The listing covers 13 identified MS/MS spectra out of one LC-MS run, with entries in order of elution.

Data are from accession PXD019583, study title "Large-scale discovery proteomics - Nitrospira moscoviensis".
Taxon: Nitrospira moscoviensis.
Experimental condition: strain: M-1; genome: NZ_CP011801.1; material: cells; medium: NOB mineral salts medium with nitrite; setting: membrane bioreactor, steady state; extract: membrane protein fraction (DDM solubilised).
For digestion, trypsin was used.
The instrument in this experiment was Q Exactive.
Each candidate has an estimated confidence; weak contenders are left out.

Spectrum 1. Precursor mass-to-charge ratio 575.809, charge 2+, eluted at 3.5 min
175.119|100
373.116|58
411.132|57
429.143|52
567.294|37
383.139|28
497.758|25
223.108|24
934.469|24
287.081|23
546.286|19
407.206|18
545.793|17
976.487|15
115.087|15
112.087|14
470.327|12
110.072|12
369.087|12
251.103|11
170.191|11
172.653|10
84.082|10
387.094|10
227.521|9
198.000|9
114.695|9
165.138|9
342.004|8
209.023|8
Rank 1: SYRPTSAGRR (highly likely, 90%)
Matched intensity: 33%
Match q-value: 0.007
Protein: Large ribosomal subunit protein uL2 (rplB, A0A0K2GAK5)
Neutral mass: 1149.603 Da
Annotated peaks: y1 (175.119); b2 (251.103); b3 (407.206); b9 (976.487); a2 (223.108); parent-NH3 2+ (567.294); immonium R-NH3 (112.087)

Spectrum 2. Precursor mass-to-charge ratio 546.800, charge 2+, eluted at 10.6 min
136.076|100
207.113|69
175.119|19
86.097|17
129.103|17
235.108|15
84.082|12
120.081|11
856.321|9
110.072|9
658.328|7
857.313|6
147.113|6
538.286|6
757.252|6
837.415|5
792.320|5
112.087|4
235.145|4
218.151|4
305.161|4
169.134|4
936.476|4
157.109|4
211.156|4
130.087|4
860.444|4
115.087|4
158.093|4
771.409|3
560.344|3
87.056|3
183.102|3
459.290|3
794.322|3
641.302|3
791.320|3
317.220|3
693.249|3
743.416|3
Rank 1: RVSSNNIFR (almost certain, 99%)
Matched intensity: 42%
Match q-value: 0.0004
Protein: HTH cro/C1-type domain-containing protein (NITMOv2_2029, A0A0K2GBW7)
Neutral mass: 1091.585 Da
Annotated peaks: y1 (175.119); y7 (837.415); y8 (936.476); b6 (658.328); b7 (771.409); y1-H2O (157.109); y1-NH3 (158.093); y2-NH3 (305.161); b4-NH3 2+ (207.113); b6-NH3 (641.302); a7 (743.416); parent-NH3 2+ (538.286); immonium L/I (86.097); immonium N (87.056); immonium R-NH3 (112.087); immonium F (120.081)

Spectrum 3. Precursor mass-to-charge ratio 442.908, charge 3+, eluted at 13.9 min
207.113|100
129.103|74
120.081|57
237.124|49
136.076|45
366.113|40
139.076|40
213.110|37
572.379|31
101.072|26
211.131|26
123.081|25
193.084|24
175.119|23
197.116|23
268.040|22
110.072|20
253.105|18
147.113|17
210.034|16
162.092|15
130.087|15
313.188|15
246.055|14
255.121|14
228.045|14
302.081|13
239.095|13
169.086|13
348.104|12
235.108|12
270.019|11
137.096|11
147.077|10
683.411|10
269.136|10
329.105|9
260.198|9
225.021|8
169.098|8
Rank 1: SFTYQQPSKLK (highly likely, 90%)
Matched intensity: 43%
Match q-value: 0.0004
Protein: Large ribosomal subunit protein bL34 (rpmH, A0A0K2G6X0)
Neutral mass: 1325.702 Da
Annotated peaks: y1 (147.113); y2 (260.198); y5 (572.379); b2 (235.108); y1-H2O (129.103); y1-NH3 (130.087); y6-NH3 (683.411); a2 (207.113); int. PSK (313.188); immonium Q (101.072); immonium F (120.081); immonium Y (136.076)

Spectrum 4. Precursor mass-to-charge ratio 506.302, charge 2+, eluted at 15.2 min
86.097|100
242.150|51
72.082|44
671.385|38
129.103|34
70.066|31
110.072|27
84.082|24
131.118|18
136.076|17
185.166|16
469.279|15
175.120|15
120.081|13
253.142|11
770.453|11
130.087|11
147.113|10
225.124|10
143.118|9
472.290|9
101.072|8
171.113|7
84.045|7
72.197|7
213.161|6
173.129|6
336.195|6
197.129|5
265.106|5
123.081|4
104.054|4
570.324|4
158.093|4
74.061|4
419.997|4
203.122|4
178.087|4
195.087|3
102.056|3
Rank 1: LQVPAGTAVR (highly likely, 90%)
Matched intensity: 57%
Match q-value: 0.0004
Protein: Urease subunit beta (ureB, A0A0K2G9Q4)
Neutral mass: 1010.589 Da
Annotated peaks: y1 (175.120); y7 (671.385); y7 2+ (336.195); y8 (770.453); b2 (242.150); y1-NH3 (158.093); b2-NH3 (225.124); int. AV-CO (143.118); int. AV (171.113); int. VP (197.129); immonium P (70.066); immonium V (72.082); immonium T (74.061); immonium Q-NH3 (84.045); immonium L/I (86.097); immonium Q (101.072)

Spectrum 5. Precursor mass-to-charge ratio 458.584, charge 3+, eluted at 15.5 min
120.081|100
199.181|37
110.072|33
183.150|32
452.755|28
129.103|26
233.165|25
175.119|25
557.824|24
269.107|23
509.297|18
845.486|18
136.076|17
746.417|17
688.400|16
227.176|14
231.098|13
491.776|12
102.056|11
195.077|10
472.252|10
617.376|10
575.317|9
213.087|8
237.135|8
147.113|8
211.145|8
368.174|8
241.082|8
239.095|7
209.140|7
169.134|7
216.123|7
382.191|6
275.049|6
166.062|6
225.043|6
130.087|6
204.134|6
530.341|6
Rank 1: FLMHVESGGLRK (almost certain, 99%)
Matched intensity: 44%
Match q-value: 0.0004
Protein: Lipoprotein (NITMOv2_4581, A0A0K2GJC6)
Neutral mass: 1372.730 Da
Annotated peaks: y1 (147.113); y5 (530.341); y6 (617.376); y7 (746.417); y8 (845.486); y9 2+ (491.776); y1-H2O (129.103); y1-NH3 (130.087); a2 (233.165); int. MHV (368.174); int. LMH (382.191); immonium E (102.056); immonium H (110.072); immonium F (120.081)

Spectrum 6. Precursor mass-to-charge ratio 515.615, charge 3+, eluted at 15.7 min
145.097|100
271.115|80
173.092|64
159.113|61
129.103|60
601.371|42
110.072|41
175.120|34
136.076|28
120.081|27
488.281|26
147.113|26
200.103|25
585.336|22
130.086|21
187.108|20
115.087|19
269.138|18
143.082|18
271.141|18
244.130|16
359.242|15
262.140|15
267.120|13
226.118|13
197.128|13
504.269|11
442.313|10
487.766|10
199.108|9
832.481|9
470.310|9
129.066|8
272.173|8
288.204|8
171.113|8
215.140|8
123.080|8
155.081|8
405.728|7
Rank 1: TAAAQAAQSLKIEDK (highly likely, 90%)
Matched intensity: 38%
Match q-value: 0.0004
Protein: Lipoprotein (NITMOv2_3711, A0A0K2GGL1)
Neutral mass: 1543.823 Da
Annotated peaks: y1 (147.113); y2 (262.140); y4 (504.269); y7 (832.481); b2 (173.092); b3 (244.130); y1-H2O (129.103); y1-NH3 (130.086); b2-H2O (155.081); b3-H2O (226.118); a2 (145.097); int. AAQ (271.141)

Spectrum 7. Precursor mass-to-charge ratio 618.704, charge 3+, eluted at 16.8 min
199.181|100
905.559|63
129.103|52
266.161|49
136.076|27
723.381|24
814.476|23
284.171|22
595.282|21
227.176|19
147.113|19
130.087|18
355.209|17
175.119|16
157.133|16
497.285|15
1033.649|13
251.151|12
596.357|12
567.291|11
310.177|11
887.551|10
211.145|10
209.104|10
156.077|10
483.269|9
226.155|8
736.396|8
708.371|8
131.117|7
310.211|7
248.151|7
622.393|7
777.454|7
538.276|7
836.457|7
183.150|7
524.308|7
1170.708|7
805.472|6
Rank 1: ILGTGELHKPLVIQAHK (almost certain, 99%)
Matched intensity: 71%
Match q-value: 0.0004
Protein: Large ribosomal subunit protein uL15 (rplO, A0A0K2G9M5)
Neutral mass: 1853.090 Da
Annotated peaks: y1 (147.113); y2 (284.171); y3 (355.209); y4 (483.269); y5 (596.357); y8 (905.559); y9 (1033.649); y10 (1170.708); y14 3+ (524.308); y15 2+ (814.476); b2 (227.176); y1-H2O (129.103); y1-NH3 (130.087); y2-H2O (266.161); y15-H2O 2+ (805.472); b15-NH3 2+ (777.454); a2 (199.181); int. PL-CO (183.150); int. AH (209.104); int. PL (211.145); int. KP (226.155); int. LH (251.151); int. PLV (310.211); int. PLVIQA (622.393)

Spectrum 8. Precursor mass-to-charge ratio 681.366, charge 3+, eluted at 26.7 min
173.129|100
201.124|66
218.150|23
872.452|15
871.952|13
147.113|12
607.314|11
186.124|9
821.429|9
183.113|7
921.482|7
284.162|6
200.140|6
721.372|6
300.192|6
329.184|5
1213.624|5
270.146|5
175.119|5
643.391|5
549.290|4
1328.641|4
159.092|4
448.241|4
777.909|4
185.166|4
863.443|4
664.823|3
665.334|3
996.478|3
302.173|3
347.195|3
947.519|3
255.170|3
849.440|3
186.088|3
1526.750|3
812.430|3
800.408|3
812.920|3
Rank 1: SLVTSLLDHERIETTEAK (almost certain, 99%)
Matched intensity: 87%
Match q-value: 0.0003
Protein: Large ribosomal subunit protein bL17 (rplQ, A0A0K2GAN0)
Neutral mass: 2041.076 Da
Annotated peaks: y1 (147.113); y2 (218.150); y3 (347.195); y4 (448.241); y5 (549.290); y8 (947.519); y10 (1213.624); y10 2+ (607.314); y11 (1328.641); y11 2+ (664.823); y12 2+ (721.372); y13 2+ (777.909); y14 2+ (821.429); y15 2+ (871.952); y16 2+ (921.482); b2 (201.124); b3 (300.192); y2-H2O (200.140); y3-H2O (329.184); y14-H2O 2+ (812.430); y14-NH3 2+ (812.920); y15-NH3 2+ (863.443); b2-H2O (183.113); a2 (173.129); int. TSL-H2O (284.162); int. TSL (302.173); y15 2+ iso1 (872.452)

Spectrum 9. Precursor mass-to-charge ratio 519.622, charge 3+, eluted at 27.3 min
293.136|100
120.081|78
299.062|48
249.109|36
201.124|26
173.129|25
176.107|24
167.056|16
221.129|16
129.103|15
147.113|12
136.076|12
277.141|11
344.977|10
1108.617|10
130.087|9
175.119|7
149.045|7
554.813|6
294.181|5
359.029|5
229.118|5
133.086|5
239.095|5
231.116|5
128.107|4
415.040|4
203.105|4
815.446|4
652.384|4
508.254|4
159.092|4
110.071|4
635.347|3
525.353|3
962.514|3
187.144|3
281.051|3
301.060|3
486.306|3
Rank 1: FTVTPGVRLEYFK (highly likely, 90%)
Matched intensity: 30%
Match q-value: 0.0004
Protein: Iron(III) dicitrate transport protein FecA (fecA, A0A0K2G9R9)
Neutral mass: 1555.844 Da
Annotated peaks: y1 (147.113); y2 (294.181); y9 (1108.617); y9 2+ (554.813); y1-H2O (129.103); y1-NH3 (130.087); b2-H2O (231.116); a2 (221.129); immonium F (120.081); immonium Y (136.076)

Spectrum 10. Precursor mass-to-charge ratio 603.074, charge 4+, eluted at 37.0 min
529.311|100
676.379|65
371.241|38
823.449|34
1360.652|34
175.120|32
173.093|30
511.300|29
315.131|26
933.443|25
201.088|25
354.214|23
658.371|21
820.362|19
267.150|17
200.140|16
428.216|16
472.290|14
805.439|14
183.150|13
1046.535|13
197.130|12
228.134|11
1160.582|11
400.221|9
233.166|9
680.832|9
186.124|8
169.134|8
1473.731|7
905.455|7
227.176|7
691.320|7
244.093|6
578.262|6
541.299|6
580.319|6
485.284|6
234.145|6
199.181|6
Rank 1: AENLLNQRYEEILFFGTPVR (almost certain, 99%)
Matched intensity: 79%
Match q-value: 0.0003
Protein: Putative Vitamin B12 transporter BtuB (NITMOv2_1830, A0A0K2GBC1)
Neutral mass: 2408.267 Da
Annotated peaks: y1 (175.120); y3 (371.241); y3 2+ (186.124); y4 (472.290); y5 (529.311); y6 (676.379); y7 (823.449); b2 (201.088); b3 (315.131); b4 (428.216); b5 (541.299); b11 (1360.652); b11 2+ (680.832); b12 (1473.731); y3-NH3 (354.214); y4-NH3 2+ (228.134); y5-H2O (511.300); y6-H2O (658.371); y7-H2O (805.439); a2 (173.093); a4 (400.221); int. PV-CO (169.134); int. PV (197.130); int. LL-CO (199.181); int. LL (227.176); int. EN (244.093); int. RYEE (578.262)

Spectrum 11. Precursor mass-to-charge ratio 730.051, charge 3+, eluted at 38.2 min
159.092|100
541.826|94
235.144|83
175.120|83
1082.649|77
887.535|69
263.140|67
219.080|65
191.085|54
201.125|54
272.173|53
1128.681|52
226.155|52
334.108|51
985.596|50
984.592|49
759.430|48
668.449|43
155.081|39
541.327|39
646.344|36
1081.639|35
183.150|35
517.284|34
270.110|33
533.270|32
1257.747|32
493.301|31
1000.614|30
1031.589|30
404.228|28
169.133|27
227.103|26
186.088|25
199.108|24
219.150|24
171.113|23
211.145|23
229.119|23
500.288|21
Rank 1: M[Oxidation]ADLNAADLEGAIKIIEGTAR (almost certain, 99%)
Matched intensity: 33%
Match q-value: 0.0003
Protein: Large ribosomal subunit protein uL11 (rplK, A0A0K2G9T3)
Neutral mass: 2187.131 Da
Annotated peaks: y1 (175.120); y4 (404.228); y5 (533.270); y7 (759.430); y8 (887.535); y9 (1000.614); y11 (1128.681); b2 (219.080); b3 (334.108); b2-CH4SO (155.081); b3-CH4SO (270.110); a2 (191.085)

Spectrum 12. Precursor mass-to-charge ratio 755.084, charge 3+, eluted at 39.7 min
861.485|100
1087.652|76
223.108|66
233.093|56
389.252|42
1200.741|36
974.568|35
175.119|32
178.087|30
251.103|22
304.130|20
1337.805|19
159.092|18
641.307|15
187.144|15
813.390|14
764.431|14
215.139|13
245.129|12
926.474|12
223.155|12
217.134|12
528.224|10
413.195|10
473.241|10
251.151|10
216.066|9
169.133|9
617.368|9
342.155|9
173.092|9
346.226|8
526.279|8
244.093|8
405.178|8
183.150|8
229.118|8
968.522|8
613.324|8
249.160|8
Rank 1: YSATLDAGFHILLPFIDTIR (highly likely, 90%)
Matched intensity: 80%
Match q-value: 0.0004
Protein: Stomatin-like protein 2 (Stoml, A0A0K2GK56)
Neutral mass: 2262.230 Da
Annotated peaks: y1 (175.119); y3 (389.252); y5 (617.368); y6 (764.431); y7 (861.485); y8 (974.568); y9 (1087.652); y10 (1200.741); y11 (1337.805); b2 (251.103); b2-H2O (233.093); b3-H2O (304.130); b4-H2O (405.178); a2 (223.108); int. AT (173.092); int. TL-CO (187.144); int. TL (215.139); int. PF-CO (217.134); int. HI-CO (223.155); int. LD (229.118); int. DAG (244.093); int. PF (245.129); int. HI (251.151); int. GFH (342.155); int. AGFH (413.195); int. PFID (473.241)

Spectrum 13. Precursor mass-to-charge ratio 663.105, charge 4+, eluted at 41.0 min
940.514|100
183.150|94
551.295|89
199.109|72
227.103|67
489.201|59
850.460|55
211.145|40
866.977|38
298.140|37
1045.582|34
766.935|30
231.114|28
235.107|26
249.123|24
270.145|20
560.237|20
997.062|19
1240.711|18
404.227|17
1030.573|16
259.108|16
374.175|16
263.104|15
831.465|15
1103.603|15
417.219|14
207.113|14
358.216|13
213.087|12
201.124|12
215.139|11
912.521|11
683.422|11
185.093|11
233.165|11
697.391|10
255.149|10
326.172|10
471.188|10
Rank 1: APEFDPIFAEVREGLKWLFQTR (highly likely, 90%)
Matched intensity: 82%
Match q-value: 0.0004
Protein: Serine-glyoxylate transaminase (sgaA, A0A0K2GGS4)
Neutral mass: 2648.391 Da
Annotated peaks: y3 (404.227); y4 (551.295); y6 (850.460); y12 2+ (766.935); y13 2+ (831.465); y14 2+ (866.977); y15 2+ (940.514); y16 2+ (997.062); y17 2+ (1045.582); y17 3+ (697.391); b3 (298.140); b5 (560.237); y6-NH3 2+ (417.219); a3 (270.145); int. PI-CO (183.150); int. DP-CO (185.093); int. PE-CO (199.109); int. PI (211.145); int. DP (213.087); int. PE (227.103); int. FD-CO (235.107); int. FD (263.104); int. DPI (326.172); int. PIF (358.216); int. PEF (374.175); int. PEFD (489.201)